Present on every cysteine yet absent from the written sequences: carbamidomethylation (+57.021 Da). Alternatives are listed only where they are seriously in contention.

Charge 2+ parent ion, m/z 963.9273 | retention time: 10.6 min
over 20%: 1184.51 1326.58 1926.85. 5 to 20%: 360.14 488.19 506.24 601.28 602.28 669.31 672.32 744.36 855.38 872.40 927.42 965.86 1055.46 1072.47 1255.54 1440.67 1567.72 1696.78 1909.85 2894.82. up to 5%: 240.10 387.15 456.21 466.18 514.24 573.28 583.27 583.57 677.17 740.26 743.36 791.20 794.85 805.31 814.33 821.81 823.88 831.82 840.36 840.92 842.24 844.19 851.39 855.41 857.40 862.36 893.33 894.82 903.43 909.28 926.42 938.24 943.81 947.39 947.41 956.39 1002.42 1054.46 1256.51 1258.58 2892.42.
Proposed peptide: TEEQIAAEEAWYETEK (very high)
Chemical formula: C84H123N19O33
Cleavages seen: 11 of 15
From protein: Unconventional myosin-XVIIIa (Myo18a, Q9JMH9)
Neutral mass: 1925.840 Da
Order taken from the database: T1-E2, E13-K16
Fragment annotation:
b3 360.14
int(EEQ) 387.15
b4 488.19
y4 506.24
a5 573.28
b5-H2O 583.27
b5 601.28
y5 669.31
b6 672.32
b7 743.36
y14-NH3++ 840.36
y6 855.38
b8 872.40
y7 926.42
b10-H2O 1054.46
y8 1055.46
b10 1072.47
y9 1184.51
y10 1255.54
y11 1326.58
y13 1567.72
y14 1696.78
parent 1926.85

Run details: The material is from Mus musculus. Proteins were cut into peptides with trypsin. Instrument for these spectra: timsTOF Pro.